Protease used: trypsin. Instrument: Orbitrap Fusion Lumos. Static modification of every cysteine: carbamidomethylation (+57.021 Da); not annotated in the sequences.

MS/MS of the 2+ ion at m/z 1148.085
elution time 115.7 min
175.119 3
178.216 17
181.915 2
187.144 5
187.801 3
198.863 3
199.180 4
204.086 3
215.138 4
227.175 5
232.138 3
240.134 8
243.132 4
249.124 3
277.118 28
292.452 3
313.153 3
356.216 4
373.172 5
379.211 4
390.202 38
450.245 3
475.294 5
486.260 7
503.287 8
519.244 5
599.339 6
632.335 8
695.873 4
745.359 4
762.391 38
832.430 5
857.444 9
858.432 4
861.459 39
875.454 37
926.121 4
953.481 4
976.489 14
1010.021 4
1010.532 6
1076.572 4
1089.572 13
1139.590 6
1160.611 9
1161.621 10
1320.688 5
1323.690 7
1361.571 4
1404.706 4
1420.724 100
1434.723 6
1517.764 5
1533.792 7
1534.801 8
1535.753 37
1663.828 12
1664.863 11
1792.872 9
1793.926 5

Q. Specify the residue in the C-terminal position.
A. Arginine (R)

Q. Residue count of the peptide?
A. Residues: 20.

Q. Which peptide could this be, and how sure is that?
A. FELLEKDPYALDVPNTAFGR
Estimated confidence: secure, 99%
Other candidates: -

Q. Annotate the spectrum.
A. y1 175.12, y2 232.14, y3 379.21, y4 450.25, y7 762.39, y8 861.46, y9 976.49, y10 1089.57, y11 1160.61, y12 1323.69, y13 1420.72, y14 1535.75, y15 1663.83, y15++ 832.43, y16 1792.87, y17++ 953.48, y18++ 1010.02, b2 277.12, b3 390.20, b4 503.29, b5 632.34, b7 875.45, b12 1434.72, b13 1533.79, y7-NH3 745.36, y14-H2O 1517.76, b7-H2O 857.44, b7-NH3 858.43, a2 249.12, a4 475.29, parent-NH3++ 1139.59, internal LL-CO 199.18, internal EL-CO 215.14, internal LL 227.18, internal EL 243.13, internal PNT 313.15, internal ELL 356.22, internal EKD 373.17, internal LEKD 486.26, y11 13C 1161.62, b13 13C 1534.80

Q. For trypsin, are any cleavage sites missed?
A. The chain stayed uncut after K6, which makes 1.